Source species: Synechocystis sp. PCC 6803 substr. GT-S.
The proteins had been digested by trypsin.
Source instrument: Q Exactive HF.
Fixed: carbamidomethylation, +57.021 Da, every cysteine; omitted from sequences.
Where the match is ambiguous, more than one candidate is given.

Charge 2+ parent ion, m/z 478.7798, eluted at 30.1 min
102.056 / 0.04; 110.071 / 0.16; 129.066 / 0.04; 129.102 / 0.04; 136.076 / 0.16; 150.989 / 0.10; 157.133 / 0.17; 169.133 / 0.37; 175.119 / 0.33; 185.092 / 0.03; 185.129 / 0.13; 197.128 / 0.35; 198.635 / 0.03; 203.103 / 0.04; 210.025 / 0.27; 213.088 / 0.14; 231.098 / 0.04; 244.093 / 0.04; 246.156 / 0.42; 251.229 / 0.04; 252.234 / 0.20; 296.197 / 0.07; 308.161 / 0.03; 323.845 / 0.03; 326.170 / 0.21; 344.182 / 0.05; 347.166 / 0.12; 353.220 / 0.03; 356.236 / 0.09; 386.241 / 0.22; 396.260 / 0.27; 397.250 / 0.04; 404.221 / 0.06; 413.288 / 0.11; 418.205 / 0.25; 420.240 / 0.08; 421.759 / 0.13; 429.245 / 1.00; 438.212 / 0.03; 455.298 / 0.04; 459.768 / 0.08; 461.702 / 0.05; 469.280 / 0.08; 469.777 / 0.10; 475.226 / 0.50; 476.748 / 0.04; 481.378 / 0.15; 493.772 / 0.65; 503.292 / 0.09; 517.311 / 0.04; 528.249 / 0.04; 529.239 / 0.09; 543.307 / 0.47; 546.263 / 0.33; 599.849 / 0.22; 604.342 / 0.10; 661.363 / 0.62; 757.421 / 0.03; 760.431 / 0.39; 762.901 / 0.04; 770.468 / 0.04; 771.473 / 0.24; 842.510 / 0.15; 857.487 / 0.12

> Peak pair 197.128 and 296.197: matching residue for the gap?
Gap: 99.069 | Match: valine (V) | Residue mass: 99.068

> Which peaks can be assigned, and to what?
[(175.119, "y1 +R"), (503.292, "y5"), (604.342, "y6 +T"), (661.363, "y7 +G"), (760.431, "y8 +V"), (857.487, "y9 +P"), (429.245, "y9^2"), (197.128, "b2 +VP"), (296.197, "b3 +V"), (353.220, "b4 +G"), (420.240, "y9-18^2"), (169.133, "a2"), (469.777, "prec-18^2")]

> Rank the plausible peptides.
{"VPVGTGTLGR": "99%"}

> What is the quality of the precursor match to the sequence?
The m/z should be 478.7798 in theory, so the error is 0.0 ppm.